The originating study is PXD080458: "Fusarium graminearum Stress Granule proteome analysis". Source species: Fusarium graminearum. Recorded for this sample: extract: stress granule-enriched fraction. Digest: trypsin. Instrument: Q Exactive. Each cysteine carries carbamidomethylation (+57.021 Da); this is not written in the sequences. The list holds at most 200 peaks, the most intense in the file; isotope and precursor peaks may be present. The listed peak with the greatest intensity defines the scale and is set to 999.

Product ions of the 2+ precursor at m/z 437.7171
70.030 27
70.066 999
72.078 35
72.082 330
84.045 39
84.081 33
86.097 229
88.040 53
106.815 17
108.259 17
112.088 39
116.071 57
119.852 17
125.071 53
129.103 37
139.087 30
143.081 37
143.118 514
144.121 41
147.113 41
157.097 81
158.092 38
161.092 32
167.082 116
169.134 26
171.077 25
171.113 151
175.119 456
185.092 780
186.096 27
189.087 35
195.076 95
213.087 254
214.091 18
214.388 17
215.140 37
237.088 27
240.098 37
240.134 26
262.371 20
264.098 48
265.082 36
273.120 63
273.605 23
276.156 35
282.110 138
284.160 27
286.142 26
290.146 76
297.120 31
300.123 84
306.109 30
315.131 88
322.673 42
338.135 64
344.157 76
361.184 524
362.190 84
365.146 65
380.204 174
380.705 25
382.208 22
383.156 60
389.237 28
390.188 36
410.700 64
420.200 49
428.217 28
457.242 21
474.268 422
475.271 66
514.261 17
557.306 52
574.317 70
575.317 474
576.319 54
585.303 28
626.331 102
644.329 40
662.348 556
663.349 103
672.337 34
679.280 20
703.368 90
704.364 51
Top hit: DPSTLADR
Estimated probability: 0.99
Modifications: none
Chemical formula: C35H59N11O15
Share of listed intensity explained: 68%
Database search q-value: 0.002
Assigned peaks:
P immonium 70.066
L/I immonium 86.097
a_1 88.040
R-17 immonium 112.088
y_1-17 158.092
internal ST-28 161.092
internal ST-18 171.077
y_1 175.119
a_2 185.092
a_2 13C 186.096
internal ST 189.087
b_2-18 195.076
b_2 213.087
b_2 13C 214.091
internal TL 215.140
y_2-17 273.120
b_3-18 282.110
internal PST 286.142
y_2 290.146
b_3 300.123
y_6-18^2 322.673
y_3-17 344.157
y_3 361.184
y_3 13C 362.190
y_7^2 380.204
y_7^2 13C 380.705
b_4-18 383.156
y_4-17 457.242
y_4 474.268
y_4 13C 475.271
y_5-18 557.306
y_5 575.317
y_5 13C 576.319
y_6 662.348
y_6 13C 663.349